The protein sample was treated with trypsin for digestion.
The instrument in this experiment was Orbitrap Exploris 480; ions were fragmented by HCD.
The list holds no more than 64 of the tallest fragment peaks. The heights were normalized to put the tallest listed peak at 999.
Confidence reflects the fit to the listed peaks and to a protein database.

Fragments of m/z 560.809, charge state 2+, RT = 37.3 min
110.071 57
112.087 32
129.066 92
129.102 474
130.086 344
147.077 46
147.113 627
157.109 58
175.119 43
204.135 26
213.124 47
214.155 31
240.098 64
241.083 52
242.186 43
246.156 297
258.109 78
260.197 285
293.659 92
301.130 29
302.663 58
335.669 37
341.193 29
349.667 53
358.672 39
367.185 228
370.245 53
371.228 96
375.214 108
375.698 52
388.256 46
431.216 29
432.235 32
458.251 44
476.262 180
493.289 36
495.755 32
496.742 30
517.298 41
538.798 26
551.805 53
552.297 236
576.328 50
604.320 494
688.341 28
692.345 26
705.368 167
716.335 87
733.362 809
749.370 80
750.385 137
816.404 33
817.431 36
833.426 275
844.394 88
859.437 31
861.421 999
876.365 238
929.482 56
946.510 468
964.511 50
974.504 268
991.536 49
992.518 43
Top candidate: RFATQEQIK
Probability: 99%
PTMs: none | Chemical formula: C49H81N15O15 | Monoisotopic mass: 1119.6037 Da | Explained intensity: 79% | Bonds covered: 7 of 8 | Residues whose order the peaks leave open: F2-A3
Interpreted peaks: b7 (861.421), b6 (733.362), y1 (147.113), b5 (604.320), y1-H2O (129.102), a8 (946.510), y1-NH3 (130.086), y2 (260.197), a7 (833.426), b8 (974.504), precursor-NH3 2+ (552.297), b6 2+ (367.185), b4 (476.262), a6 (705.368), b3 (375.214), y3-NH3 (371.228), b5-H2O 2+ (293.659), b7-NH3 (844.394), b6-NH3 (716.335), internal QE (258.109), internal QE-H2O (240.098), b5 2+ (302.663), y3-H2O (370.245), precursor-H2O 2+ (551.805), y8 (964.511), a5 (576.328), y3 (388.256), b4-H2O (458.251), y2-H2O (242.186), y4 (517.298), b6-NH3 2+ (358.672), imm. R-NH3 (112.087), b7 2+ (431.216)